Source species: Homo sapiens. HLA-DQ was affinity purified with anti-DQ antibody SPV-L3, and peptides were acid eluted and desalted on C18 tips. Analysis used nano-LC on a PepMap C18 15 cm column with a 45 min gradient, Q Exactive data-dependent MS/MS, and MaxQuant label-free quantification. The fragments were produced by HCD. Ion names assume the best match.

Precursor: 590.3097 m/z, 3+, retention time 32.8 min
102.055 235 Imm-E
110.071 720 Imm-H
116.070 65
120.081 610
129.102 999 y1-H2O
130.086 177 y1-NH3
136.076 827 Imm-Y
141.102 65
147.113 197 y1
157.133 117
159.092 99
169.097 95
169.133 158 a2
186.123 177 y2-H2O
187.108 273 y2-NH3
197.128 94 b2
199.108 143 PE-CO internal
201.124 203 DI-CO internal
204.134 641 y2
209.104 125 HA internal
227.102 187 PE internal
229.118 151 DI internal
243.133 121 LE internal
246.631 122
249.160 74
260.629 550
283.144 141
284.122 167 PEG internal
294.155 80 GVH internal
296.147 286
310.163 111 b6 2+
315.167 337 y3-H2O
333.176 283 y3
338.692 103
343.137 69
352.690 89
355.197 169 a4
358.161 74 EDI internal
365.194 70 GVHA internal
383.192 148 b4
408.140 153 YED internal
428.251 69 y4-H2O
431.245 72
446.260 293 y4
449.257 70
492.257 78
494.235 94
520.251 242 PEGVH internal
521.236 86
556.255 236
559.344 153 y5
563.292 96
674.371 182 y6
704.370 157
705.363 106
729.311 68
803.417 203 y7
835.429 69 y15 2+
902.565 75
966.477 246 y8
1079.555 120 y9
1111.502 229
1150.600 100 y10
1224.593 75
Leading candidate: VPEGVHALYEDILEGK
Estimated probability: 0.99
Next best: n/a
Molecular formula: C80H125N19O26
Monoisotopic mass: 1767.9043 Da
Organism: Homo sapiens
Measured neutral mass: 1767.907 Da
Order taken from the database: E3-G4, V5-H6